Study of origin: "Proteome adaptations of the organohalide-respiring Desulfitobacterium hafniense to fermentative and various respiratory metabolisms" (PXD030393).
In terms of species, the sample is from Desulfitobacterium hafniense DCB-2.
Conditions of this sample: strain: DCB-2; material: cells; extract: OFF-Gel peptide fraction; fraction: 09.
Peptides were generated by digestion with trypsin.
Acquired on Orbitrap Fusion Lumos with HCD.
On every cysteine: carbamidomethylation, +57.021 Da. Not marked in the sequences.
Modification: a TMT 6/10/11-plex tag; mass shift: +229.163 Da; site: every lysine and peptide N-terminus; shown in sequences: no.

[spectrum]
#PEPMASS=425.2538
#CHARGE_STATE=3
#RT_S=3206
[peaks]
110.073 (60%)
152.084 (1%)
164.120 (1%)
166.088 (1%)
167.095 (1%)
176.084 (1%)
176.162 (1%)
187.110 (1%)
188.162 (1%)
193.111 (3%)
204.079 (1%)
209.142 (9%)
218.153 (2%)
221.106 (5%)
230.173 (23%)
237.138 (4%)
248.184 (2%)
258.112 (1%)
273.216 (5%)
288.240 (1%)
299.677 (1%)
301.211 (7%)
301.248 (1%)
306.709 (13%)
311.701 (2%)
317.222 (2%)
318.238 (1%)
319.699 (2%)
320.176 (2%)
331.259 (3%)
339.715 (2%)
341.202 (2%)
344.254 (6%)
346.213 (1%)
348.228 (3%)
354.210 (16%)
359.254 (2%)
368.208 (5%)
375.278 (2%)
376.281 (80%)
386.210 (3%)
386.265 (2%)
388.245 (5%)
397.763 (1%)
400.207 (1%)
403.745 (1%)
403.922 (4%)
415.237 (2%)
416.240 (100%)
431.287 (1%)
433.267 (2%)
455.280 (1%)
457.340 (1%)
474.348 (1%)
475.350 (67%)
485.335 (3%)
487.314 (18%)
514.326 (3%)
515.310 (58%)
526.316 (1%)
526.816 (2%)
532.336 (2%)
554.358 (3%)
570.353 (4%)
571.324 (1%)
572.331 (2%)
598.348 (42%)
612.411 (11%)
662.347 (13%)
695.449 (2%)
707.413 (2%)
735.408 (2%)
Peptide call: ADVM[+15.9949]HVK
Reliability: secure, 99%
PTMs: oxidation on M4
Calculated mass: 1272.7266 Da
Backbone bonds with an ion: 6 of 6
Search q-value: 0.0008
From protein: Formate dehydrogenase, gamma subunit (Dhaf_4269, B8FUK4)
Precursor neutral mass: 1272.740 Da
Annotated peaks: 110.07: H immonium, 209.14: HV-CO internal, 230.17: intact tag, 237.14: HV internal, 273.22: a(1), 301.21: b(1), 306.71: y(3) 2+, 359.25: y(1)-NH3, 376.28: y(1), 388.25: a(2), 400.21: b(5) 2+, 403.92: precursor-CH4SO 3+, 416.24: b(2), 457.34: y(2)-H2O, 475.35: y(2), 487.31: a(3), 515.31: b(3), 598.35: b(4)-CH4SO, 612.41: y(3), 662.35: b(4), 695.45: y(4)-CH4SO, 735.41: b(5)-CH4SO